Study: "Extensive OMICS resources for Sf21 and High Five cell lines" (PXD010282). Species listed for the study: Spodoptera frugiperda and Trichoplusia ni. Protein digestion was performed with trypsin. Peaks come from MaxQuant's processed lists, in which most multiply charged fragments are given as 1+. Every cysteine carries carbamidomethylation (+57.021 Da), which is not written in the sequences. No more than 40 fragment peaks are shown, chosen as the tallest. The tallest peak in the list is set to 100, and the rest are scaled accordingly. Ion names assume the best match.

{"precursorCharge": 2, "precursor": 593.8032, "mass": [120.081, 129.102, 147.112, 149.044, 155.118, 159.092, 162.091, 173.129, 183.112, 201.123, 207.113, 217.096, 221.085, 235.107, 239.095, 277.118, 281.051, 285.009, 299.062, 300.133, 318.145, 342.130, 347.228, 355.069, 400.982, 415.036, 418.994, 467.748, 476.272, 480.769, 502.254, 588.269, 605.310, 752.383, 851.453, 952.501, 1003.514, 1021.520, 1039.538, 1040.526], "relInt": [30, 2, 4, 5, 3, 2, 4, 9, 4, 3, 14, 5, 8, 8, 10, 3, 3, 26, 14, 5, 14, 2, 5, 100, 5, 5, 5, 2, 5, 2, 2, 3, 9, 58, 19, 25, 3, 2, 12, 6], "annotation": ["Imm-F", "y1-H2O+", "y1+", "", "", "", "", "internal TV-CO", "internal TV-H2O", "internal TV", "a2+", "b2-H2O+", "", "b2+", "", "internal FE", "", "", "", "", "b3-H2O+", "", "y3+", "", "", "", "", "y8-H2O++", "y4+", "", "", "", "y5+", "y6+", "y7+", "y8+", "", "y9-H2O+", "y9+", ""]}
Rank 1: FSTVFEETVK
Certainty: secure, 99%
Other contenders: nothing close
Modifications: none
Formula: C55H83N11O18
Calculated monoisotopic mass: 1185.5918 Da
Precursor mass error: +0.1 ppm
Matched intensity: 52%
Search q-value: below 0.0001
Species: Trichoplusia ni
Precursor neutral mass: 1185.592 Da
Order not fixed by the main ion series: T8-V9